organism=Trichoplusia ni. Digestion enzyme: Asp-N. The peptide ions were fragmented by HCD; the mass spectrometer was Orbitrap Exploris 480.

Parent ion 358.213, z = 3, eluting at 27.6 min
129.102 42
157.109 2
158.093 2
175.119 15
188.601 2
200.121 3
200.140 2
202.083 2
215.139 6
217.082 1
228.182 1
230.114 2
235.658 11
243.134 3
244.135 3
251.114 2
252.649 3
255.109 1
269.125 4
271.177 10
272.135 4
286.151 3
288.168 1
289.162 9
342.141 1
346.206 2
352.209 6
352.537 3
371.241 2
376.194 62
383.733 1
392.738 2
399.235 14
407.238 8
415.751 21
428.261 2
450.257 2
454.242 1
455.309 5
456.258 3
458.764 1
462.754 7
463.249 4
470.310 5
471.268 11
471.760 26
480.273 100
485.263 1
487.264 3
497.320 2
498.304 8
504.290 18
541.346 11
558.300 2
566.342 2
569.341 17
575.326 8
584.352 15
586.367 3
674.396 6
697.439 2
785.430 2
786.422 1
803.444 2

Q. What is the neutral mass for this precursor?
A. M = (m/z − 1.00728) × 3 = 1071.617 Da.

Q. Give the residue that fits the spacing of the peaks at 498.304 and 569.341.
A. Difference 71.037, in line with alanine (A) (residue mass 71.037).

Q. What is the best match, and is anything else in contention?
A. {"LERVAKSNR": "99%"}

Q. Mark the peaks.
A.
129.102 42 unassigned
157.109 2 y1-18
158.093 2 y1-17
175.119 15 y1
188.601 2 y3^2
200.121 3 b3^2
200.140 2 int(AK)
202.083 2 int(SN)
215.139 6 a2
217.082 1 unassigned
228.182 1 unassigned
230.114 2 unassigned
235.658 11 unassigned
243.134 3 b2
244.135 3 y4-17^2
251.114 2 unassigned
252.649 3 y4^2
255.109 1 unassigned
269.125 4 unassigned
271.177 10 unassigned
272.135 4 y2-17
286.151 3 int(ER)
288.168 1 y5^2
289.162 9 y2
342.141 1 unassigned
346.206 2 unassigned
352.209 6 precursor-18^3
352.537 3 precursor-17^3
371.241 2 a3
376.194 62 y3
383.733 1 b7-18^2
392.738 2 b7^2
399.235 14 b3
407.238 8 y7-17^2
415.751 21 y7^2
428.261 2 unassigned
450.257 2 unassigned
454.242 1 unassigned
455.309 5 int(RVAK)
456.258 3 int(ERVA)
458.764 1 unassigned
462.754 7 unassigned
463.249 4 unassigned
470.310 5 a4
471.268 11 y8-18^2
471.760 26 y8-17^2
480.273 100 y8^2
485.263 1 unassigned
487.264 3 y4-17
497.320 2 unassigned
498.304 8 b4
504.290 18 y4
541.346 11 a5
558.300 2 y5-17
566.342 2 unassigned
569.341 17 b5
575.326 8 y5
584.352 15 unassigned
586.367 3 unassigned
674.396 6 y6
697.439 2 b6
785.430 2 unassigned
786.422 1 unassigned
803.444 2 unassigned

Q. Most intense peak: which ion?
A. What appears at m/z 480.273 is y8^2, namely the last 8 residues (ERVAKSNR), charge 2+.

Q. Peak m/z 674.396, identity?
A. The peak at m/z 674.396 is the ion y6, which here means the last 6 residues (VAKSNR), charge 1+.

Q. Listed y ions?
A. y1, y2, y3, y4, y5, y6, y7 and y8.

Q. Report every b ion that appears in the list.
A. b2, b3, b4, b5, b6 and b7.